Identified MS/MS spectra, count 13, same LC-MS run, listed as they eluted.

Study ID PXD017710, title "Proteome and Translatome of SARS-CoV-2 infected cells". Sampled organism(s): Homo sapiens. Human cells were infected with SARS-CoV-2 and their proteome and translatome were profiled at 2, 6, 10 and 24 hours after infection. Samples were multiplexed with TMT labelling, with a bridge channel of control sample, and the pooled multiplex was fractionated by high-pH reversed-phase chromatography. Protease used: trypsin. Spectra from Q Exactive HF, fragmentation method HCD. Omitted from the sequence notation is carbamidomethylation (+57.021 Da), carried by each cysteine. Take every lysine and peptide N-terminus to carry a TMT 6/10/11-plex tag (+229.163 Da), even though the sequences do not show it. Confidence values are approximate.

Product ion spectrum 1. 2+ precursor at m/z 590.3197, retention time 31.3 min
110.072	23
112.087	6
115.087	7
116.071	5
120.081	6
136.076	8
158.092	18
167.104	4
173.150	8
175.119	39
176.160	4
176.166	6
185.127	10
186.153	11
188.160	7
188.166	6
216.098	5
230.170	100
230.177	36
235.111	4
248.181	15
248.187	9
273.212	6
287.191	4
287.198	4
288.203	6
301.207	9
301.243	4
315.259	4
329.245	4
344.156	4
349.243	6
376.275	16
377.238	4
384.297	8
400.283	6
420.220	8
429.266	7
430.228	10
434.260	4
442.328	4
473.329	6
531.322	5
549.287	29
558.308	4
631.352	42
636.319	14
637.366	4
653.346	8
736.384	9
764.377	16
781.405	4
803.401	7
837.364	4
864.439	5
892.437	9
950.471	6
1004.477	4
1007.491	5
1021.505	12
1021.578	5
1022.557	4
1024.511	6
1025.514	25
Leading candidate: FGDSQQLR, confident
Theoretical neutral mass: 1178.6247 Da
Error: +0.1 ppm
Backbone bonds with an ion: 7 of 7
Marked peaks: 175.12 (y1); 288.20 (y2); 631.35 (y5); 803.40 (y7); 377.24 (b1); 434.26 (b2); 549.29 (b3); 636.32 (b4); 764.38 (b5); 892.44 (b6); 158.09 (y1-NH3); 349.24 (a1); 736.38 (a5); 864.44 (a6); 344.16 (int(SQQ)); 112.09 (imm. R-NH3); 120.08 (imm. F); 230.17 (whole tag)

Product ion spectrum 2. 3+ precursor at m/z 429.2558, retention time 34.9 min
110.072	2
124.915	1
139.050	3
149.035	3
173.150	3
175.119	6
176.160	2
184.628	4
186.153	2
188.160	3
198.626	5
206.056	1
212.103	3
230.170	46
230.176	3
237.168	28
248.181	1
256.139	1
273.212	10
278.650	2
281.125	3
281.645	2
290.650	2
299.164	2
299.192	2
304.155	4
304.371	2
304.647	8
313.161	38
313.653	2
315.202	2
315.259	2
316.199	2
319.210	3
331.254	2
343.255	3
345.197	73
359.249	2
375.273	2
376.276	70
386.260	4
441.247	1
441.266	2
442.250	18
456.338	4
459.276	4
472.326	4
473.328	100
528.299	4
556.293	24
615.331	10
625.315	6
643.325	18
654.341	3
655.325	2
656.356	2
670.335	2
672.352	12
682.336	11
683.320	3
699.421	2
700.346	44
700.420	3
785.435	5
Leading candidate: DPNSGLPK, confident
Theoretical neutral mass: 1284.7443 Da
Error: +1.0 ppm
Backbone bonds with an ion: 7 of 7
Marked peaks: 376.28 (y1); 473.33 (y2); 237.17 (y2 2+); 345.20 (b1); 442.25 (b2); 556.29 (b3); 643.33 (b4); 700.35 (b5); 359.25 (y1-NH3); 625.32 (b4-H2O); 682.34 (b5-H2O); 683.32 (b5-NH3); 528.30 (a3); 615.33 (a4); 672.35 (a5); 212.10 (int(PN)); 230.17 (whole tag)

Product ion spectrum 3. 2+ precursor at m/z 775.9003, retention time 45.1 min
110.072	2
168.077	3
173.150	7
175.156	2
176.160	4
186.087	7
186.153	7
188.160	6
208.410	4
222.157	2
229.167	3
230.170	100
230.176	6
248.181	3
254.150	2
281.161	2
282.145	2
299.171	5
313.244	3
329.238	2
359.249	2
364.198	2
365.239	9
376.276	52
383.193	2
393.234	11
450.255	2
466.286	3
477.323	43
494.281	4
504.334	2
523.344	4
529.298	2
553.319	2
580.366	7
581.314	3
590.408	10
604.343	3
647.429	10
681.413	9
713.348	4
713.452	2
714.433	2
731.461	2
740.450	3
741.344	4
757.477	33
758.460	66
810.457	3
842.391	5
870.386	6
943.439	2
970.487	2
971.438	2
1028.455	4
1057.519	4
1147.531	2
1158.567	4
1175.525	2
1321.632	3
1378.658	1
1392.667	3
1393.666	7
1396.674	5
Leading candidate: YTSCETGFK, confident
Theoretical neutral mass: 1549.7852 Da
Error: +0.5 ppm
Backbone bonds with an ion: 8 of 8
Marked peaks: 376.28 (y1); 523.34 (y2); 580.37 (y3); 681.41 (y4); 810.46 (y5); 970.49 (y6); 1057.52 (y7); 1158.57 (y8); 393.23 (b1); 494.28 (b2); 581.31 (b3); 741.34 (b4); 870.39 (b5); 971.44 (b6); 1028.46 (b7); 1175.53 (b8); 359.25 (y1-NH3); 365.24 (a1); 466.29 (a2); 553.32 (a3); 713.35 (a4); 842.39 (a5); 943.44 (a6); 1147.53 (a8); 230.17 (whole tag)

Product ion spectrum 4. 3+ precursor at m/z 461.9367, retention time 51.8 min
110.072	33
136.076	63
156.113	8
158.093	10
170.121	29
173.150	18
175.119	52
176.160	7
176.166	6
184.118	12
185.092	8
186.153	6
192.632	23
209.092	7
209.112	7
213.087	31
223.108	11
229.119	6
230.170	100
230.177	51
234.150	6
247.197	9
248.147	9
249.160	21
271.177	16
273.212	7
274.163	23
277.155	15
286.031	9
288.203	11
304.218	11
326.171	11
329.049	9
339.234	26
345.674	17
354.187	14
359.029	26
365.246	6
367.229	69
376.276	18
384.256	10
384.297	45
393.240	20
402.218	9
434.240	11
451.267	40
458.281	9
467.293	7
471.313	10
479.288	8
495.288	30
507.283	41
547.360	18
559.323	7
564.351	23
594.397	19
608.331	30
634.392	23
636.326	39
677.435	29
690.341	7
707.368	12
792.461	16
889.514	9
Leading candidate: HQPDLIYLR, confident
Theoretical neutral mass: 1382.7873 Da
Error: +0.7 ppm
Backbone bonds with an ion: 8 of 8
Marked peaks: 175.12 (y1); 288.20 (y2); 451.27 (y3); 564.35 (y4); 677.44 (y5); 792.46 (y6); 889.51 (y7); 367.23 (b1); 184.12 (b1 2+); 495.29 (b2); 248.15 (b2 2+); 707.37 (b4); 354.19 (b4 2+); 158.09 (y1-NH3); 271.18 (y2-NH3); 434.24 (y3-NH3); 274.16 (y4-NH3 2+); 690.34 (b4-NH3); 345.67 (b4-NH3 2+); 402.22 (b5-NH3 2+); 339.23 (a1); 467.29 (a2); 185.09 (int(PD-CO)); 213.09 (int(PD)); 229.12 (int(DL)); 249.16 (int(IY-CO)); 277.16 (int(IY)); 326.17 (int(PDL)); 110.07 (imm. H); 136.08 (imm. Y); 230.17 (whole tag)

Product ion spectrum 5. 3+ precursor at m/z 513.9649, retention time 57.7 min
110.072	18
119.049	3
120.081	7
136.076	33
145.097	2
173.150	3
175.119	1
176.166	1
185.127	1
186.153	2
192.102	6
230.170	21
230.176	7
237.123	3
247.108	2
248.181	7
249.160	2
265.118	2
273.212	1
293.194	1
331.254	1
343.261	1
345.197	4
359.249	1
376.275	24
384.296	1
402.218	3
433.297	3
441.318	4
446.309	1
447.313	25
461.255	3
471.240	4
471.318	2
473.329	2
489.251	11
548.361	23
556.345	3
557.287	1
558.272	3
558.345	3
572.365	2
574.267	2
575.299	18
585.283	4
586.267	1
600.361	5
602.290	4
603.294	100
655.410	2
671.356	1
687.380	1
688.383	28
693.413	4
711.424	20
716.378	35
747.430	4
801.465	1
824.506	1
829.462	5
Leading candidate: DGSNIIYTAK, confident
Theoretical neutral mass: 1538.8710 Da
Error: +1.2 ppm
Backbone bonds with an ion: 9 of 9
Marked peaks: 376.28 (y1); 447.31 (y2); 548.36 (y3); 711.42 (y4); 824.51 (y5); 345.20 (b1); 402.22 (b2); 489.25 (b3); 603.29 (b4); 716.38 (b5); 829.46 (b6); 359.25 (y1-NH3); 693.41 (y4-H2O); 471.24 (b3-H2O); 585.28 (b4-H2O); 586.27 (b4-NH3); 461.26 (a3); 575.30 (a4); 688.38 (a5); 801.47 (a6); 237.12 (int(YT-CO)); 247.11 (int(YT-H2O)); 265.12 (int(YT)); 136.08 (imm. Y); 230.17 (whole tag)

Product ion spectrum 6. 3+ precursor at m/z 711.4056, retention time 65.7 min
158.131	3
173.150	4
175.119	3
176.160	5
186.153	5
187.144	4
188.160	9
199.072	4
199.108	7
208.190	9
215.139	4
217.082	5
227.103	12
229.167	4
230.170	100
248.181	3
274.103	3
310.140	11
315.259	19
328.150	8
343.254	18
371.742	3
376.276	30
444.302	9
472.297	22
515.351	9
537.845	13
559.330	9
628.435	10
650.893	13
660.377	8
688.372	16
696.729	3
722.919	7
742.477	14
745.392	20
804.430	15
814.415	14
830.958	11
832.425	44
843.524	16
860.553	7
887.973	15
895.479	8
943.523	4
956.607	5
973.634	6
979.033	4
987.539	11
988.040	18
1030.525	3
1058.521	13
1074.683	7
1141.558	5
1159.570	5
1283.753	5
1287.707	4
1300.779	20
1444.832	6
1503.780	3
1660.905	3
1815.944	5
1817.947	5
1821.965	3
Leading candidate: LESEGSPETLTNLRK, confident
Theoretical neutral mass: 2131.1890 Da
Error: +2.8 ppm
Backbone bonds with an ion: 10 of 14
Marked peaks: 376.28 (y1); 860.55 (y5); 973.63 (y6); 1074.68 (y7); 537.85 (y7 2+); 1300.78 (y9); 650.89 (y9 2+); 1444.83 (y11); 722.92 (y11 2+); 1660.91 (y13); 830.96 (y13 2+); 895.48 (y14 2+); 343.25 (b1); 472.30 (b2); 559.33 (b3); 688.37 (b4); 745.39 (b5); 832.43 (b6); 1058.52 (b8); 1159.57 (b9); 515.35 (y2-NH3); 628.44 (y3-NH3); 742.48 (y4-NH3); 371.74 (y4-NH3 2+); 843.52 (y5-NH3); 956.61 (y6-NH3); 1283.75 (y9-NH3); 814.42 (b6-H2O); 1141.56 (b9-H2O); 315.26 (a1); 444.30 (a2); 660.38 (a4); 804.43 (a6); 1030.53 (a8); 187.14 (int(TL-CO)); 199.07 (int(ES-H2O)); 199.11 (int(PE-CO)); 215.14 (int(TL)); 217.08 (int(ES)); 227.10 (int(PE)); 274.10 (int(SEG)); 310.14 (int(PET-H2O)); 328.15 (int(PET)); 230.17 (whole tag)

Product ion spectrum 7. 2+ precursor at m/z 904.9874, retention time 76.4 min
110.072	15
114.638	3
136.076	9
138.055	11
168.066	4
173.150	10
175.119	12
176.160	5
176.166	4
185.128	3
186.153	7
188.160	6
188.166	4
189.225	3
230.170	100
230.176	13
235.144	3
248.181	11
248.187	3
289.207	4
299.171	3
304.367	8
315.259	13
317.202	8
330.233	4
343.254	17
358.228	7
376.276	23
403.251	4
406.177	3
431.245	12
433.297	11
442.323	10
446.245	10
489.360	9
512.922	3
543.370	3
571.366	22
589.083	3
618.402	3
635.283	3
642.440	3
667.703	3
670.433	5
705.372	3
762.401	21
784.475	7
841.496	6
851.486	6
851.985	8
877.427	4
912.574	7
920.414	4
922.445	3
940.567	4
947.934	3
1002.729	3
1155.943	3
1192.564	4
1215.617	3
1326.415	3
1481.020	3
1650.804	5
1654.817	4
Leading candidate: IVEVNGVCM(ox)EGK, confident
Theoretical neutral mass: 1807.9578 Da
Error: +1.4 ppm
Backbone bonds with an ion: 9 of 11
Marked peaks: 376.28 (y1); 433.30 (y2); 343.25 (b1); 442.32 (b2); 571.37 (b3); 670.43 (b4); 784.48 (b5); 841.50 (b6); 940.57 (b7); 315.26 (a1); 543.37 (a3); 642.44 (a4); 912.57 (a7); 230.17 (whole tag)

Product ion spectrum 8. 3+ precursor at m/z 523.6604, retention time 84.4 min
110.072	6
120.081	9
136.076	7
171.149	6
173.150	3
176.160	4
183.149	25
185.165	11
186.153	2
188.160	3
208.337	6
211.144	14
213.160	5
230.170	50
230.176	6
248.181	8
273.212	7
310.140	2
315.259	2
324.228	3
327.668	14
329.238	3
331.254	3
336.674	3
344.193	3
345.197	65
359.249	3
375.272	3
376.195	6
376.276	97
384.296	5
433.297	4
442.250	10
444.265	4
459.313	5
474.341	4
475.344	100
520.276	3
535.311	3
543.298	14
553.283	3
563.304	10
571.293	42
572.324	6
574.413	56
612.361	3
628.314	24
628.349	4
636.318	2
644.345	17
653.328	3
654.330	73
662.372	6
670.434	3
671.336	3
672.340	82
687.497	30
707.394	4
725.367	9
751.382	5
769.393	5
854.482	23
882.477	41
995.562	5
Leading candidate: DPETPIIVVK, confident
Theoretical neutral mass: 1567.9591 Da
Error: +0.2 ppm
Backbone bonds with an ion: 9 of 9
Marked peaks: 376.28 (y1); 475.34 (y2); 574.41 (y3); 687.50 (y4); 345.20 (b1); 442.25 (b2); 571.29 (b3); 672.34 (b4); 769.39 (b5); 882.48 (b6); 995.56 (b7); 359.25 (y1-NH3); 553.28 (b3-H2O); 654.33 (b4-H2O); 751.38 (b5-H2O); 543.30 (a3); 644.35 (a4); 854.48 (a6); 183.15 (int(PI-CO)); 185.17 (int(IV-CO)); 211.14 (int(PI)); 213.16 (int(IV)); 324.23 (int(PII)); 230.17 (whole tag)

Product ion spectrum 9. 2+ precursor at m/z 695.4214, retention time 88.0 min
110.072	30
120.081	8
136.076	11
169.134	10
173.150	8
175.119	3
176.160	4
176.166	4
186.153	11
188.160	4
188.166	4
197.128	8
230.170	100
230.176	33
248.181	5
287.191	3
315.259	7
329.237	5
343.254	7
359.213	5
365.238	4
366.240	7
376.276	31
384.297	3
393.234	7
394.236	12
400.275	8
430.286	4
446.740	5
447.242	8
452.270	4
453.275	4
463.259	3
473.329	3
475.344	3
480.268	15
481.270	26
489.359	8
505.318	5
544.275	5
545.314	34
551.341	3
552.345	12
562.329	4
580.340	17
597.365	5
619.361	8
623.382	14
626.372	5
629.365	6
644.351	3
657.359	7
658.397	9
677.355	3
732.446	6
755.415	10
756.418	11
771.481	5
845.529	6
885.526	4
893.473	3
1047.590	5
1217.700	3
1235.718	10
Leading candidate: LSDILNEK, confident
Theoretical neutral mass: 1388.8281 Da
Error: +0.1 ppm
Backbone bonds with an ion: 7 of 7
Marked peaks: 376.28 (y1); 505.32 (y2); 619.36 (y3); 732.45 (y4); 845.53 (y5); 1047.59 (y7); 343.25 (b1); 430.29 (b2); 545.31 (b3); 658.40 (b4); 771.48 (b5); 885.53 (b6); 315.26 (a1); 230.17 (whole tag)

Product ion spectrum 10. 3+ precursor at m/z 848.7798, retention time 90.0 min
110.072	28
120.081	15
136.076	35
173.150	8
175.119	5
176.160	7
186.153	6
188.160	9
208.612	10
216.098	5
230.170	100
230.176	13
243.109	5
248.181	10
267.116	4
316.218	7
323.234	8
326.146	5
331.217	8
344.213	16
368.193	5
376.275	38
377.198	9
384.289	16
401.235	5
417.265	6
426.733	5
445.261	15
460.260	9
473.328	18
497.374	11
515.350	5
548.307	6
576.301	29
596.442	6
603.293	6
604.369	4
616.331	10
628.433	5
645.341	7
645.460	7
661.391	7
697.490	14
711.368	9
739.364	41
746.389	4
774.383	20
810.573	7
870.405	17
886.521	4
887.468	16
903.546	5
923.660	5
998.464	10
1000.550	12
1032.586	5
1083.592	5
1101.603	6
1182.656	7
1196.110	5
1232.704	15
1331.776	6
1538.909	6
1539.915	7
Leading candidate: NTMYMQNTVSLEEELRK, confident
Theoretical neutral mass: 2543.3129 Da
Error: +1.8 ppm
Backbone bonds with an ion: 12 of 16
Marked peaks: 376.28 (y1); 645.46 (y3); 323.23 (y3 2+); 903.55 (y5); 1032.59 (y6); 1232.70 (y8); 1331.78 (y9); 344.21 (b1); 445.26 (b2); 576.30 (b3); 739.36 (b4); 870.41 (b5); 998.46 (b6); 515.35 (y2-NH3); 628.43 (y3-NH3); 886.52 (y5-NH3); 316.22 (a1); 417.27 (a2); 548.31 (a3); 711.37 (a4); 136.08 (imm. Y); 230.17 (whole tag)

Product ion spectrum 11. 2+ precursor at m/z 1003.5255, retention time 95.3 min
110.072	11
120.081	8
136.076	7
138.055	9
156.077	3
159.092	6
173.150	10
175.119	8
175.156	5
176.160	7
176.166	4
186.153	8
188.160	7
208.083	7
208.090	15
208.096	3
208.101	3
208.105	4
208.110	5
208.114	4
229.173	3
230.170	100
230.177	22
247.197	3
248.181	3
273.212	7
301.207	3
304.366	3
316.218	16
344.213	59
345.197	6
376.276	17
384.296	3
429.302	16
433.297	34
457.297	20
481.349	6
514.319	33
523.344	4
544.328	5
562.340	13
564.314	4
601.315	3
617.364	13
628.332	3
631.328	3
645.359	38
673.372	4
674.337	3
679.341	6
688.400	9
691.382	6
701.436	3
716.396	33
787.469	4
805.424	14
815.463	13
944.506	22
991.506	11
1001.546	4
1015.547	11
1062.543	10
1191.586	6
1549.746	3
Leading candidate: NLGMAVEAWNEEGK, confident
Theoretical neutral mass: 2005.0345 Da
Error: +1.0 ppm
Backbone bonds with an ion: 13 of 13
Marked peaks: 376.28 (y1); 433.30 (y2); 562.34 (y3); 691.38 (y4); 805.42 (y5); 991.51 (y6); 1062.54 (y7); 1191.59 (y8); 1549.75 (y12); 344.21 (b1); 457.30 (b2); 514.32 (b3); 645.36 (b4); 716.40 (b5); 815.46 (b6); 944.51 (b7); 1015.55 (b8); 544.33 (y3-H2O); 673.37 (y4-H2O); 628.33 (b4-NH3); 316.22 (a1); 429.30 (a2); 617.36 (a4); 688.40 (a5); 787.47 (a6); 159.09 (imm. W); 230.17 (whole tag)

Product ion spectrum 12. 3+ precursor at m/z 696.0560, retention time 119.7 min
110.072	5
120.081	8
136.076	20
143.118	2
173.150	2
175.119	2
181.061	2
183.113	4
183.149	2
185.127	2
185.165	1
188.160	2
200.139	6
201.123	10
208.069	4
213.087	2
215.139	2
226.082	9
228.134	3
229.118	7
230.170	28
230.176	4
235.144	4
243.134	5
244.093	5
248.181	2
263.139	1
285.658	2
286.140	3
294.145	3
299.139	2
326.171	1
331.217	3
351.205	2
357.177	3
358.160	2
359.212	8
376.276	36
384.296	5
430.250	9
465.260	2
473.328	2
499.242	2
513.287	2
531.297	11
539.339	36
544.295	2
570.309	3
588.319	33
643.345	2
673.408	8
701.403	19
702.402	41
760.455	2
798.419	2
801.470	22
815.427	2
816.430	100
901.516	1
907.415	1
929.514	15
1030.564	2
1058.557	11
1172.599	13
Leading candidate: EATGIDLENIVYYK, confident
Theoretical neutral mass: 2085.1400 Da
Error: +3.0 ppm
Backbone bonds with an ion: 13 of 13
Marked peaks: 376.28 (y1); 539.34 (y2); 702.40 (y3); 801.47 (y4); 359.21 (b1); 430.25 (b2); 531.30 (b3); 588.32 (b4); 701.40 (b5); 816.43 (b6); 929.51 (b7); 1058.56 (b8); 1172.60 (b9); 513.29 (b3-H2O); 570.31 (b4-H2O); 798.42 (b6-H2O); 331.22 (a1); 673.41 (a5); 901.52 (a7); 1030.56 (a8); 200.14 (int(NI-CO)); 201.12 (int(ID-CO)); 215.14 (int(LE-CO)); 226.08 (int(EN-H2O)); 228.13 (int(NI)); 229.12 (int(ID)); 235.14 (int(VY-CO)); 243.13 (int(LE)); 244.09 (int(EN)); 263.14 (int(VY)); 286.14 (int(GID)); 357.18 (int(LEN)); 358.16 (int(DLE)); 136.08 (imm. Y); 230.17 (whole tag)

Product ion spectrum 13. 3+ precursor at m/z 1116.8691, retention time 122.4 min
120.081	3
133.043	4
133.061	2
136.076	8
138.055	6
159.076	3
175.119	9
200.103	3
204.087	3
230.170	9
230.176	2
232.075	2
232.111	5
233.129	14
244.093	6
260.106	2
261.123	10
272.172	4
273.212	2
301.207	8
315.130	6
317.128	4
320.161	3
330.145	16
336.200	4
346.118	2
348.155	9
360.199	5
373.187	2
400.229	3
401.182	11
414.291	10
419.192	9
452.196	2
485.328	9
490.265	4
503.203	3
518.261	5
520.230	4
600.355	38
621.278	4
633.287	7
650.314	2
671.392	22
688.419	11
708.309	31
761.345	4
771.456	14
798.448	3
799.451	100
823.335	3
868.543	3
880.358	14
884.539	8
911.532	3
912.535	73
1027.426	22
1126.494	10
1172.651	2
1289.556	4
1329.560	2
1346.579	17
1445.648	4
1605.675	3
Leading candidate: ALADAQIPYSAVDQACVGYVFGDSTCGQR, confident
Theoretical neutral mass: 3347.5754 Da
Error: +3.0 ppm
Backbone bonds with an ion: 21 of 28
Marked peaks: 175.12 (y1); 360.20 (y3); 520.23 (y4); 621.28 (y5); 708.31 (y6); 823.34 (y7); 880.36 (y8); 1027.43 (y9); 1126.49 (y10); 1289.56 (y11); 1346.58 (y12); 1445.65 (y13); 1605.68 (y14); 301.21 (b1); 414.29 (b2); 485.33 (b3); 600.36 (b4); 671.39 (b5); 799.45 (b6); 912.54 (b7); 1172.65 (b9); 503.20 (y4-NH3); 1329.56 (y12-NH3); 273.21 (a1); 771.46 (a6); 884.54 (a7); 159.08 (int(SA)); 200.10 (int(AQ)); 232.08 (int(AC)); 232.11 (int(CV-CO)); 233.13 (int(PY-CO)); 244.09 (int(DQ)); 260.11 (int(CV)); 261.12 (int(PY)); 315.13 (int(DAQ)); 317.13 (int(CVG)); 320.16 (int(VGY)); 330.15 (int(PYS-H2O)); 346.12 (int(CGQ)); 348.16 (int(PYS)); 419.19 (int(PYSA)); 518.26 (int(PYSAV)); 633.29 (int(PYSAVD)); 120.08 (imm. F); 133.04 (imm. C(cam)); 136.08 (imm. Y); 230.17 (whole tag)